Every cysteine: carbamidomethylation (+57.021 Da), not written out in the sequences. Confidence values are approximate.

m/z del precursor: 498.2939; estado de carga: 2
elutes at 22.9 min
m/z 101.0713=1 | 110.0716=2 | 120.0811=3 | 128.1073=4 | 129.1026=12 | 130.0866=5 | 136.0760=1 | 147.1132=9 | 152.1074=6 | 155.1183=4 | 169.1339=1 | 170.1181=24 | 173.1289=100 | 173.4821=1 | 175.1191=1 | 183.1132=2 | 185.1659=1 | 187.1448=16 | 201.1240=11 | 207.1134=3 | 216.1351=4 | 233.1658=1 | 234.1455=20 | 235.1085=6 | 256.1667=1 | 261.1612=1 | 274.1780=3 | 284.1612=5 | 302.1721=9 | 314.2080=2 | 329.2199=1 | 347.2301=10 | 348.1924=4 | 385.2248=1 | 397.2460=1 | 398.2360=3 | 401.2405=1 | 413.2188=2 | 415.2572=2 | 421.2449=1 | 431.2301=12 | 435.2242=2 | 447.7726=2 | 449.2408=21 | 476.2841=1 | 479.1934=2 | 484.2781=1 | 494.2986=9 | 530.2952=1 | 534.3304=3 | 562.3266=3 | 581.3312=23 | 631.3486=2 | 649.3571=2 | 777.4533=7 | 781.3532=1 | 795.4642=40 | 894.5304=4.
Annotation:
  147.1132 y1 +K
  234.1455 y2 +S
  347.2301 y3 +L
  494.2986 y4 +F
  581.3312 y5 +S
  795.4642 y6 +K(+86.04)
  398.2360 y6²⁺
  894.5304 y7 +V
  447.7726 y7²⁺
  201.1240 b2 +TV
  415.2572 b3 +K(+86.04)
  649.3571 b5 +SF
  129.1026 y1-H2O
  130.0866 y1-NH3
  216.1351 y2-H2O
  329.2199 y3-H2O
  476.2841 y4-H2O
  777.4533 y6-H2O
  183.1132 b2-H2O
  397.2460 b3-H2O
  484.2781 b4-H2O
  631.3486 b5-H2O
  173.1289 a2
  207.1134 int SF-CO
  233.1658 int FL-CO
  235.1085 int SF
  261.1612 int FL
  274.1780 int K(+86.04)S-CO
  284.1612 int K(+86.04)S-H2O
  302.1721 int K(+86.04)S
  314.2080 int VK(+86.04)
  348.1924 int SFL
  401.2405 int VK(+86.04)S
  431.2301 int K(+86.04)SF-H2O
  435.2242 int SFLS
  449.2408 int K(+86.04)SF
  562.3266 int K(+86.04)SFL
  120.0811 F immonium
Proposed peptides:
* TVK(+86.04)SFLSK: 90%
Explained intensity: 82%
Bond coverage: 7 of 7
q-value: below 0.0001
Precursor neutral mass: 994.573 Da

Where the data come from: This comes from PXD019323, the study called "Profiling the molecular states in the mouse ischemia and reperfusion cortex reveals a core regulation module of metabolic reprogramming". Sample: Mus musculus. Protein cleavage by trypsin. Measured on Q Exactive Plus (HCD).